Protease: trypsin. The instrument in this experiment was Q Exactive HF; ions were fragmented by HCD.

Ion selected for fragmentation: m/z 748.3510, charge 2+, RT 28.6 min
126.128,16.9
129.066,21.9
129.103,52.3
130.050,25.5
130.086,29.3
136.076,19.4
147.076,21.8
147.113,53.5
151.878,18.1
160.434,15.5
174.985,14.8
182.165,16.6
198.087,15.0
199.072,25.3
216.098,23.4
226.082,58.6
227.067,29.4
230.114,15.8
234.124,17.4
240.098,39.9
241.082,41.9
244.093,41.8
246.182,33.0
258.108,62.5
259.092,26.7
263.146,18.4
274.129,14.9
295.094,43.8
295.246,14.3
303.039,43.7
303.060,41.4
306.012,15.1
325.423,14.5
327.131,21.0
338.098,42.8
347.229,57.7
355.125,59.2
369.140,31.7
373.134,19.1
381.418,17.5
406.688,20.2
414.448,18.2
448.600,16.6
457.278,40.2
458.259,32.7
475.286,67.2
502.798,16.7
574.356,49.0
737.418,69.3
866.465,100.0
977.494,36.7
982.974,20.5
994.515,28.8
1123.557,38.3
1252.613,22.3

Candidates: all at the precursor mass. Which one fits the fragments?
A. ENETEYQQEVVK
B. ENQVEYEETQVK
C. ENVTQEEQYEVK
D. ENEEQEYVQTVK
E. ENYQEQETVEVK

Chosen: D (ENEEQEYVQTVK). Totals of matched b and y ions: 6 for A, 5 for B, 4 for C, 12 for D and 4 for E.

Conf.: firm
Annotated peaks:
  129.103 y1-H2O
  130.086 y1-NH3
  136.076 Y immonium
  147.113 y1
  216.098 a2
  226.082 b2-H2O
  227.067 b2-NH3
  230.114 int(QT)
  240.098 int(EQ-H2O)
  241.082 int(EE-H2O)
  244.093 b2
  246.182 y2
  258.108 int(EQ)
  259.092 int(EE)
  347.229 y3
  355.125 b3-H2O
  373.134 b3
  457.278 y4-H2O
  458.259 y4-NH3
  475.286 y4
  574.356 y5
  737.418 y6
  866.465 y7
  977.494 y8-NH3
  994.515 y8
  1123.557 y9
  1252.613 y10